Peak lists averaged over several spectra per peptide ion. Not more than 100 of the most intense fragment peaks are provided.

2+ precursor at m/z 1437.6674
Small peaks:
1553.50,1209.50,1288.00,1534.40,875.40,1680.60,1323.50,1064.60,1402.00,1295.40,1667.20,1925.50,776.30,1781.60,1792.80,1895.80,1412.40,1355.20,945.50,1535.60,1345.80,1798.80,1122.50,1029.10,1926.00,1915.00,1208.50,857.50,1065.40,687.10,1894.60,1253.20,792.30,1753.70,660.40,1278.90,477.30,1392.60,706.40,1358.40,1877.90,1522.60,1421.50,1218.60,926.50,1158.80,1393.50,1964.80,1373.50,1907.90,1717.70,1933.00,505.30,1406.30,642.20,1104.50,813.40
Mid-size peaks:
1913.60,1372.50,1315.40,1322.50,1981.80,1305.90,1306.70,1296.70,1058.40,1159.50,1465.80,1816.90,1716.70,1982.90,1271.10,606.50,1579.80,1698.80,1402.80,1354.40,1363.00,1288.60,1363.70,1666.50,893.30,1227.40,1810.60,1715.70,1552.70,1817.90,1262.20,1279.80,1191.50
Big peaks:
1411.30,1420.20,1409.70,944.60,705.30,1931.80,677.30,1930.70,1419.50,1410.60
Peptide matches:
1) SPYEEVSTGNGSSGLSYTNPAVATTSANL (0.99)
Mods: none
Monoisotopic mass: 2873.3203 Da
Matched intensity: 49%
Backbone bonds with an ion: 17 of 28
Order taken from the database: S1-E4, E5-V6, G9-N10, P20-A21, A23-T24, T25-L29
Ions assigned: 477.30: b4, 505.30: y5, 660.40: y7-NH3, 677.30: y7, 705.30: b6, 706.40: b6 13C, 776.30: y8, 792.30: b7, 875.40: b8-H2O, 893.30: b8, 926.50: y10-H2O, 944.60: y10, 945.50: y10 13C, 1058.40: y11, 1064.60: b10, 1065.40: b10 13C, 1104.50: b11-NH3, 1159.50: y12, 1191.50: b12-NH3, 1208.50: b12, 1295.40: b13, 1322.50: y13, 1323.50: y13 13C, 1392.60: y14-NH3, 1393.50: y14-NH3 13C, 1409.70: y14, 1410.60: y14 13C, 1465.80: b15, 1522.60: y15, 1552.70: b16, 1553.50: b16 13C, 1579.80: y16, 1698.80: b17-NH3, 1715.70: b17, 1753.70: y18, 1792.80: y19-H2O, 1798.80: b18-H2O, 1810.60: y19, 1816.90: b18, 1817.90: b18 13C, 1907.90: y20-NH3, 1930.70: b19, 1931.80: b19 13C, 1964.80: y21-NH3, 1981.80: y21, 1982.90: y21 13C

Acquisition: The sample derives from Rattus norvegicus. Fragmentation method: CID. Fragment tolerance: 0.5 m/z.